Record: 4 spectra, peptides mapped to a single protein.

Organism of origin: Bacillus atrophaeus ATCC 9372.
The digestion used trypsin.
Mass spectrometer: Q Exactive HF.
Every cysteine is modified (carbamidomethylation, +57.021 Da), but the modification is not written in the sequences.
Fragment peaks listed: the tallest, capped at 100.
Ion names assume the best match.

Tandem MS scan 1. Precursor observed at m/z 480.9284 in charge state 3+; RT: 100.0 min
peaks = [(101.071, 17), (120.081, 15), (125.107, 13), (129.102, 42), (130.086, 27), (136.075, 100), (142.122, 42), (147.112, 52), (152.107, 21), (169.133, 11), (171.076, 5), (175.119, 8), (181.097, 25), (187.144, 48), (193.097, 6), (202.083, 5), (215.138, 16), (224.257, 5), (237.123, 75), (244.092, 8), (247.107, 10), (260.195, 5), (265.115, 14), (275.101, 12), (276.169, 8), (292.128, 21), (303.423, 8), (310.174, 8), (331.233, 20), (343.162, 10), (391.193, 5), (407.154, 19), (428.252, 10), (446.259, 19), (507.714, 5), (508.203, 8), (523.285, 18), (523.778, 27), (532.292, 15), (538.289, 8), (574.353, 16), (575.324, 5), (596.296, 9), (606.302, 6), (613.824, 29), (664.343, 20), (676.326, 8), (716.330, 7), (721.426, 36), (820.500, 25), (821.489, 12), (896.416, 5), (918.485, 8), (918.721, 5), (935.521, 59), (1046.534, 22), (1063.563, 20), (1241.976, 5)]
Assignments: 136.075 = Imm-Y; 237.123 = int. TY-28; 935.521 = y8; 147.112 = y1; 187.144 = a2; 129.102 = y1-18; 721.426 = y6; 613.824 = y10^2; 130.086 = y1-17; 523.778 = y9-17^2; 820.500 = y7; 1046.534 = y9-17; 292.128 = int. YQ; 664.343 = y11^2; 331.233 = y3; 1063.563 = y9; 446.259 = y4; 407.154 = int. YQD; 523.285 = y9-18^2; 101.071 = Imm-Q; 215.138 = b2; 574.353 = y5; 120.081 = Imm-F; 532.292 = y9^2; 265.115 = int. TY; 247.107 = int. TY-18; 428.252 = y4-18; 343.162 = int. QDV; 508.203 = int. TYQD; 244.092 = int. QD; 918.485 = y8-17; 276.169 = int. FK; 260.195 = y2; 391.193 = int. FKD
Putative peptide: LTYQDVFKDALK - 99%

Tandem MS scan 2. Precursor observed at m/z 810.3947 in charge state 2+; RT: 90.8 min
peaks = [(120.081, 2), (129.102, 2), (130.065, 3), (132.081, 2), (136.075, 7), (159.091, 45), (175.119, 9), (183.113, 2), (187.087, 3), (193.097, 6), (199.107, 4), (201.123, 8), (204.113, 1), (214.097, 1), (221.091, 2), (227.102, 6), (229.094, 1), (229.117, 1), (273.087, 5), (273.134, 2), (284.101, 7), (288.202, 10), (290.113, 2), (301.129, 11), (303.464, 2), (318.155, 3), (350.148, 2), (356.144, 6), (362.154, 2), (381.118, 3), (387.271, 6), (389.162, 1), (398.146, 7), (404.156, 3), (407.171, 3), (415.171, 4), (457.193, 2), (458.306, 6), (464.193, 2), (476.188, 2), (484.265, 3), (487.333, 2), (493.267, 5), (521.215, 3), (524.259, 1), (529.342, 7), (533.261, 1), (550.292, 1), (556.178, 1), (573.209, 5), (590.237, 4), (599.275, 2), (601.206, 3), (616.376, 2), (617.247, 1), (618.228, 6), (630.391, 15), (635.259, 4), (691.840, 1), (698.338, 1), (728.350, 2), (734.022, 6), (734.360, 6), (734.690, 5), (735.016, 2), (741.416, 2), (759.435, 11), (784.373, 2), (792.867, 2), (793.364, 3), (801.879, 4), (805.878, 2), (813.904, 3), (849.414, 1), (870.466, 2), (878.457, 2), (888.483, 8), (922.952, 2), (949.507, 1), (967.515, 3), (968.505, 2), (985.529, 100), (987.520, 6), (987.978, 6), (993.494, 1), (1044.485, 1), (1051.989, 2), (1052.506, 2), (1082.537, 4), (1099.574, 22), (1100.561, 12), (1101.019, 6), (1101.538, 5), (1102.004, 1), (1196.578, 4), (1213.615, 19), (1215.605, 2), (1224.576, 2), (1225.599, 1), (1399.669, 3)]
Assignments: 985.529 = y9; 159.091 = Imm-W; 1099.574 = y10; 1213.615 = y11; 630.391 = y6; 759.435 = y7; 301.129 = int. WN; 288.202 = y2; 175.119 = y1; 888.483 = y8; 136.075 = Imm-Y; 529.342 = y5; 618.228 = b5-17; 458.306 = y4; 387.271 = y3; 193.097 = a2; 356.144 = int. PEE; 227.102 = int. PE; 493.267 = y9^2; 801.879 = precursor-17^2; 199.107 = int. PE-28; 1082.537 = y10-17; 415.171 = int. WNN; 1196.578 = y11-17; 635.259 = b5; 407.171 = b3; 967.515 = y9-18; 521.215 = b4; 484.265 = y9-18^2; 870.466 = y8-18; 221.091 = b2; 741.416 = y7-18; 350.148 = int. YW; 457.193 = int. PEET; 464.193 = int. YWN; 968.505 = y9-17; 273.134 = int. WN-28; 229.094 = int. NN; 389.162 = b3-18; 617.247 = b5-18; 691.840 = y12-17^2; 550.292 = y10^2
Putative peptide: GYWNNPEETAAVLR - 99%

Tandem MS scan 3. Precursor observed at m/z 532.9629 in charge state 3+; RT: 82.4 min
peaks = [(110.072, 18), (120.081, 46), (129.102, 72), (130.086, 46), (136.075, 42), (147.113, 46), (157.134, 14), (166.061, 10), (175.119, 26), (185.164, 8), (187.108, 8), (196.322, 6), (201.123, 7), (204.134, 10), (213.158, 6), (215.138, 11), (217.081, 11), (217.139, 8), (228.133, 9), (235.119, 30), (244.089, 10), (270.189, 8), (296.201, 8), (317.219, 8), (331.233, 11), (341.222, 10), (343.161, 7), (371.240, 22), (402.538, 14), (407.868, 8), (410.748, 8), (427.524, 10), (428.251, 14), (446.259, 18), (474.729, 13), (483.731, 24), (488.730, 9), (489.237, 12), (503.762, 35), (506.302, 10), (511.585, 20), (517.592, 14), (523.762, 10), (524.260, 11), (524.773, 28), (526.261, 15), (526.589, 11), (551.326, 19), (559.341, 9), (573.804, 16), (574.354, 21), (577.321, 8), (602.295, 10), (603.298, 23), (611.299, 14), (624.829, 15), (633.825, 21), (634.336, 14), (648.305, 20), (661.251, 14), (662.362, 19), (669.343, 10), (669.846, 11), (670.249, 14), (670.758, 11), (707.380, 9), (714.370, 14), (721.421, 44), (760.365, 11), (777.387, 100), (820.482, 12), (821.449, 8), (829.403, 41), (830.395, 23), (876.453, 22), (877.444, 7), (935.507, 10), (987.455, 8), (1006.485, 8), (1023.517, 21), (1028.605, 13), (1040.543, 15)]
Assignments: 777.387 = b6; 129.102 = y1-18; 147.113 = y1; 120.081 = Imm-F; 130.086 = y1-17; 721.421 = y6; 136.075 = Imm-Y; 371.240 = b3; 876.453 = b7; 633.825 = b10^2; 574.354 = y5; 1023.517 = b8; 662.362 = b5; 446.259 = y4; 624.829 = b10-18^2; 428.251 = y4-18; 820.482 = y7; 669.846 = b11^2+i; 760.365 = b6-17; 215.138 = int. LT; 331.233 = y3; 669.343 = b11^2; 935.507 = y8; 410.748 = y7^2; 1006.485 = b8-17; 270.189 = b2; 343.161 = int. QDV
Putative peptide: RLTYQDVFKDALK - 99%

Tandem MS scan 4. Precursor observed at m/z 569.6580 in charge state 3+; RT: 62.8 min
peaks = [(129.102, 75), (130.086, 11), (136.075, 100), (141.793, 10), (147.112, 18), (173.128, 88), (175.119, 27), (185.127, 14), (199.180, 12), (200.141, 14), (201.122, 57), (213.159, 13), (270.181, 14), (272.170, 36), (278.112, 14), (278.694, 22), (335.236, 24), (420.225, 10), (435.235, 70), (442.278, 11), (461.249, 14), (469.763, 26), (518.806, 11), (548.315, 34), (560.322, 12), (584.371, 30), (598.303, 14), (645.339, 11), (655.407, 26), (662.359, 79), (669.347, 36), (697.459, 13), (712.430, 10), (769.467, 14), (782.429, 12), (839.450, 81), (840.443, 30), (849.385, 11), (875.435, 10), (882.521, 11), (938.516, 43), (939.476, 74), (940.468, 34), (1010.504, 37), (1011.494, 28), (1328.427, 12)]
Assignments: 136.075 = Imm-Y; 662.359 = y5; 129.102 = b2^2; 939.476 = y8; 435.235 = y3; 1010.504 = y9; 272.170 = y2; 548.315 = y4; 584.371 = b5; 175.119 = y1; 185.127 = int. IA; 278.112 = int. YN; 213.159 = int. VI; 697.459 = b6; 645.339 = y5-17
Putative peptide: KKDVIIAGGYNIYPR - 99%

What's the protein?
Long-chain-fatty-acid--CoA ligase (BATR1942_12040, A0ABM5M014).

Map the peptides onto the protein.
RLTYQDVFKDALK (49-61), LTYQDVFKDALK (50-61), GYWNNPEETAAVLR (416-429), KKDVIIAGGYNIYPR (453-467).

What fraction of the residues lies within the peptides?
Of 562 residues, they cover 42 (7%).